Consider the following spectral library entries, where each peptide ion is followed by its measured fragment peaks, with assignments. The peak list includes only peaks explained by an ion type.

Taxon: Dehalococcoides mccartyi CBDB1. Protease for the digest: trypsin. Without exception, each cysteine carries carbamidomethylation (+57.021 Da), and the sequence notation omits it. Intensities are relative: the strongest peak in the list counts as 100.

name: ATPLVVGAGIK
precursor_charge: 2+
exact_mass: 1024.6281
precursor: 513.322
mz_array: [129.102,145.097,147.113,173.092,183.149,211.144,310.212,370.242,427.279,445.277,477.800,544.346,643.414,756.499,853.552]
intensity_array: [6,7,5,8,19,18,11,3,100,10,3,20,44,15,32]
ann: ["y1-H2O","a2","y1","b2","internal PL-CO","internal PL","internal PLV","y8-NH3(2+)","y9(2+)","y5","y10(2+)","y6","y7","y8","y9"]
Reliability: 0.99

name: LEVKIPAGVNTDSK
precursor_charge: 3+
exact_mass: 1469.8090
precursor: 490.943
mz_array: [129.102,130.086,147.113,215.139,234.145,243.134,341.255,444.726,450.220,452.288,470.298,547.236,564.262,583.381,663.327,679.367,720.356,791.387,808.494,888.443,1001.525]
intensity_array: [39,11,15,40,22,28,15,18,9,7,19,12,38,12,11,8,40,15,28,100,11]
ann: ["y1-H2O","y1-NH3","y1","a2","y2","b2","internal VKI","y9(2+)","y4","b4-H2O","b4","y5-NH3","y5","b5","y6","y13(2+)","y7","y8","b8","y9","y10"]
Reliability: 0.99